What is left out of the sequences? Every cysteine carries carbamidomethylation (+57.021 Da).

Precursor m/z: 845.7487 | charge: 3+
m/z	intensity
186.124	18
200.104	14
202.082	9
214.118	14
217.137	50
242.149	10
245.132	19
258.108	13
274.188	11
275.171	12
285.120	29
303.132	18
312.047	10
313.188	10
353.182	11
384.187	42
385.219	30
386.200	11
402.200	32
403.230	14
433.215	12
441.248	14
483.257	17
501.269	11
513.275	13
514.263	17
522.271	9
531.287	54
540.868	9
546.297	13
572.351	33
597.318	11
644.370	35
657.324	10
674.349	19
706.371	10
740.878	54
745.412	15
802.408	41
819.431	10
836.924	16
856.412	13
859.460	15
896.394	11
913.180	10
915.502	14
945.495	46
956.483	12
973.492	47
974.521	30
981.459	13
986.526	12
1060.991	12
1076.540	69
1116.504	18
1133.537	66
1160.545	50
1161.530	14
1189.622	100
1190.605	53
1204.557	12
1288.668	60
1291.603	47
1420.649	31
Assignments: 275.171 y2 +QK, 403.230 y3 +Q, 531.287 y4 +Q, 644.370 y5 +L, 745.412 y6 +T, 859.460 y7 +N, 973.492 y8 +N, 1133.537 y9 +C, 1204.557 y10 +A, 1291.603 y11 +S, 1420.649 y12 +E, 245.132 b2 +IM, 433.215 b4 +ST, 546.297 b5 +L, 674.349 b6 +Q, 802.408 b8 +GA, 915.502 b9 +L, 986.526 b10 +A, 385.219 y3-H2O, 386.200 y3-NH3, 513.275 y4-H2O, 514.263 y4-NH3, 956.483 y8-NH3, 1116.504 y9-NH3, 657.324 b6-NH3, 217.137 a2, 242.149 int. GAL, 313.188 int. LAQ
Proposed sequence: IMSTLQGALAQESACNNTLQQQK with an M+1 precursor
Probability correct: 70%
Could also be: IMSTLQGALAQ[+0.9840]ESACNNTLQQQK (confidence 20%)
Protein: Mitotic checkpoint serine/threonine-protein kinase BUB1 beta (BUB1B, O60566)
Location: 37-59

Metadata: Organism: Homo sapiens. The sample: material: cell lysate tryptic digest; method: 1D RP UHPLC-MS/MS, 600 min gradient. The peptides result from digestion with trypsin. Peptides were fragmented with HCD.